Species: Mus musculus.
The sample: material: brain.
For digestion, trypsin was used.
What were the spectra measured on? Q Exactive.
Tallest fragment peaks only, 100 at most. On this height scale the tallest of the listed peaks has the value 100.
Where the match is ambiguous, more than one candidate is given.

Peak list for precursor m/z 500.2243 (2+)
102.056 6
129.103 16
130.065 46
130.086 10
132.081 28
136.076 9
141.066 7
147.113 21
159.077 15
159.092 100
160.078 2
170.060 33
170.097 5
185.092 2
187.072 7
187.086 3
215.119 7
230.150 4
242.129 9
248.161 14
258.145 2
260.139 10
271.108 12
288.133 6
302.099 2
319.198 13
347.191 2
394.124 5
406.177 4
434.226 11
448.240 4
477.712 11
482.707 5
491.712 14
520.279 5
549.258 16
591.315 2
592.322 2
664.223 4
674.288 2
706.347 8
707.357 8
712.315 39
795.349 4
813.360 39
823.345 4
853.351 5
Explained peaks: 147.113 y1 +K, 248.161 y2 +T, 319.198 y3 +A, 434.226 y4 +D, 549.258 y5 +D, 712.315 y6 +Y, 813.360 y7 +T, 288.133 b2 +WT, 129.103 y1-H2O, 130.086 y1-NH3, 230.150 y2-H2O, 795.349 y7-H2O, 260.139 a2, 491.712 precursor-NH3^2, 159.077 internal DA-CO, 187.072 internal DA, 302.099 internal DDA, 394.124 internal YDD, 136.076 immonium Y, 159.092 immonium W
Matches:
#1 WTYDDATK, probability 0.99
Modified residues: none; Error: -0.5 ppm; Bond coverage: 7 of 7; From protein: Immunoglobulin G-binding protein G (spg, P06654); Taxon: Streptococcus sp.; Precursor neutral mass: 998.434 Da; Order taken from the database: none